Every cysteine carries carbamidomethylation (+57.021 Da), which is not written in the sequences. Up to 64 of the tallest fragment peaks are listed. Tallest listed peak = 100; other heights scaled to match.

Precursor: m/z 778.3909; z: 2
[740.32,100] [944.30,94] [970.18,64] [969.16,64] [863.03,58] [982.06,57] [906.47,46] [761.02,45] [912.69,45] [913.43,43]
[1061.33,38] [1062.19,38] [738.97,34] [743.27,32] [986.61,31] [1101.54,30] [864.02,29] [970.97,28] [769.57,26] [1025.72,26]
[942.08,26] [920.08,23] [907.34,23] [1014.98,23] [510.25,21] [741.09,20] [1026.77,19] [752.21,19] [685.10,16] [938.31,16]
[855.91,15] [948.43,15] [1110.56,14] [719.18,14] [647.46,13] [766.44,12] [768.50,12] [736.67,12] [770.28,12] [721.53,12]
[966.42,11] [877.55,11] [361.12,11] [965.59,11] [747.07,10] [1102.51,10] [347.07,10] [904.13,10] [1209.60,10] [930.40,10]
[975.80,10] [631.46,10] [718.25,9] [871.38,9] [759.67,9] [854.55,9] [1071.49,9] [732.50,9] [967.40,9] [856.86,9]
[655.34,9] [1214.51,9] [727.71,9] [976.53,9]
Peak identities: [(347.07, "y3 +ATR"), (510.25, "y4 +Y"), (871.38, "y7 +TFL"), (986.61, "y8 +D"), (1101.54, "y9 +D"), (1214.51, "y10 +L"), (1209.60, "b10"), (768.50, "b7-H2O"), (769.57, "p-H2O++"), (1102.51, "y9 isotope")]
Top hit: LNNLDDTFLYATR (prob. 0.90)
Modified residues: none; Precursor mass error: -0.4 ppm; Bonds covered: 6 of 12; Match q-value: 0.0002; Observed mass: 1554.767 Da; Stretches of unproven order: L1-N3, T7-L9, A11-R13

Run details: Proteolysis: trypsin. Fragmentation type: CID. MS2 resolution: low (0.5 m/z tolerance).